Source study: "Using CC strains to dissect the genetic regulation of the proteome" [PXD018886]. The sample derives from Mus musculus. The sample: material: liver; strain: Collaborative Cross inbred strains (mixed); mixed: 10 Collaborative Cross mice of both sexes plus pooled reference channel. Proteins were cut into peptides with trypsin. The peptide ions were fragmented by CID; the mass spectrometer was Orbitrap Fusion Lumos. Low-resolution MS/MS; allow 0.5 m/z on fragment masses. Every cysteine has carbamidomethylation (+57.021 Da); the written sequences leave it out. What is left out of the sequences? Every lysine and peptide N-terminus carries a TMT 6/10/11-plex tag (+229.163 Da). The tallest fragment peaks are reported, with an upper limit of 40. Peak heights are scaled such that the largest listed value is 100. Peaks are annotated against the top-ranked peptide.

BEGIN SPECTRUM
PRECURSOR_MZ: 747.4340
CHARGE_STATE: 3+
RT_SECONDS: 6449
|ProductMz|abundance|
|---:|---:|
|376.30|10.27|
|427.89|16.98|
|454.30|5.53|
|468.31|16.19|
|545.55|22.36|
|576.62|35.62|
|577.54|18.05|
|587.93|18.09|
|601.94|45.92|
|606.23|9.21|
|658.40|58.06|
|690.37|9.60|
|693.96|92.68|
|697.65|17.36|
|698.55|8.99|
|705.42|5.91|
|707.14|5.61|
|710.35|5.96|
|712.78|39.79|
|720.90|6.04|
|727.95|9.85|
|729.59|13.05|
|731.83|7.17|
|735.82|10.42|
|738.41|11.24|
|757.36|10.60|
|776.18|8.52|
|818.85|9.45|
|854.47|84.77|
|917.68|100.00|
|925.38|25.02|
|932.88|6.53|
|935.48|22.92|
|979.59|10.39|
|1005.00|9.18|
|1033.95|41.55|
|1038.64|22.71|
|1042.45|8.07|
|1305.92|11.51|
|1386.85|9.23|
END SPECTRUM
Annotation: y6 (757.36) | y7 +P (854.47) | y7++ (427.89) | y8 +A (925.38) | y9 +L (1038.64) | y10++ +I (576.62) | y12 +PG (1305.92) | b4 (710.35) | b6 +PQ (935.48) | b6++ (468.31) | b8++ +PG (545.55) | b9++ +I (601.94) | b10++ +L (658.40) | b11 +A (1386.85) | b11++ (693.96) | b16++ (1005.00) | b17++ +G (1033.95) | y8-H2O++ (454.30) | b6-H2O (917.68)
Potential peptides:
  RPNLPQPGILAPPWLEGR, near certain
Monoisotopic mass: 2239.2792 Da
Precursor mass error: +0.4 ppm
Intensity explained: 72%
Order not fixed by the main ion series: R1-L4, P5-Q6, P7-G8, P13-E16